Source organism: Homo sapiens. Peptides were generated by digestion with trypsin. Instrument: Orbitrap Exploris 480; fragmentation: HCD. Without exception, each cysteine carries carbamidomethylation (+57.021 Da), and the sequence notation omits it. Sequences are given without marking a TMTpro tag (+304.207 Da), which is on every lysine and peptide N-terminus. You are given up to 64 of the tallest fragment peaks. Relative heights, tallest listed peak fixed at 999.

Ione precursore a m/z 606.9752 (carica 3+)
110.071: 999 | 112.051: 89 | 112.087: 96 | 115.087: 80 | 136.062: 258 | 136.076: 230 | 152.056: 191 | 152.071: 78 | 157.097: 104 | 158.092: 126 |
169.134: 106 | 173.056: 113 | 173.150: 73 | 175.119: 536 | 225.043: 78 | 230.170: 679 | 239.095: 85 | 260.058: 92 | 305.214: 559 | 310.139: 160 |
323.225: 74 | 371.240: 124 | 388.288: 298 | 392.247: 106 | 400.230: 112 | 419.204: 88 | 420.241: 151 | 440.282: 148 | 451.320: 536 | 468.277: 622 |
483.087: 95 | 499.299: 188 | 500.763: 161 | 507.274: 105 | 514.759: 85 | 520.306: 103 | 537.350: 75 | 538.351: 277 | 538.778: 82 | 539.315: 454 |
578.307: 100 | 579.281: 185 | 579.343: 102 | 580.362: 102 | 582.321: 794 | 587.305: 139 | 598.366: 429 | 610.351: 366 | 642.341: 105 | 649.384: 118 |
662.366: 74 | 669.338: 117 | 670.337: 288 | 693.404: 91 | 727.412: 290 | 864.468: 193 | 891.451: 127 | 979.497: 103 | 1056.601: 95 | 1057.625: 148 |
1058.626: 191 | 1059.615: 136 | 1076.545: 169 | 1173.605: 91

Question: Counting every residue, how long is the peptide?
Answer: The peptide is 13 residues long.

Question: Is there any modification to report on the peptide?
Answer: Yes, it bears oxidation on M11.

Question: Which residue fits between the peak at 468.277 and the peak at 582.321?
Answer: Difference 114.044, in line with asparagine (N) (residue mass 114.043).

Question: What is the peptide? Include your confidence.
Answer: YNPPDHEVVAM[Oxidation]AR
Chance of being right: 0.99

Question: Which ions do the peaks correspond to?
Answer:
| m/z | ion |
|---|---|
| 110.071 | immonium H |
| 112.087 | immonium R-NH3 |
| 136.076 | immonium Y |
| 158.092 | y1-NH3 |
| 175.119 | y1 |
| 305.214 | intact tag |
| 310.139 | internal-PPD |
| 400.230 | y4-CH4SO |
| 440.282 | a1 |
| 468.277 | b1 |
| 499.299 | y5-CH4SO |
| 514.759 | b6²⁺ |
| 579.281 | b7²⁺ |
| 582.321 | b2 |
| 598.366 | y6-CH4SO |
| 662.366 | y6 |
| 669.338 | b9-H2O²⁺ |
| 727.412 | y7-CH4SO |
| 864.468 | y8-CH4SO |
| 891.451 | b5 |
| 979.497 | y9-CH4SO |
| 1076.545 | y10-CH4SO |
| 1173.605 | y11-CH4SO |

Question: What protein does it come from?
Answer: Bromodomain-containing protein 4 (BRD4, O60885), residues 432 to 444; the same sequence is also encoded elsewhere (other genes: 1).

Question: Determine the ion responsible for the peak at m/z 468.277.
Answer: What appears at m/z 468.277 is b1, namely the first residue (Y), charge 1+.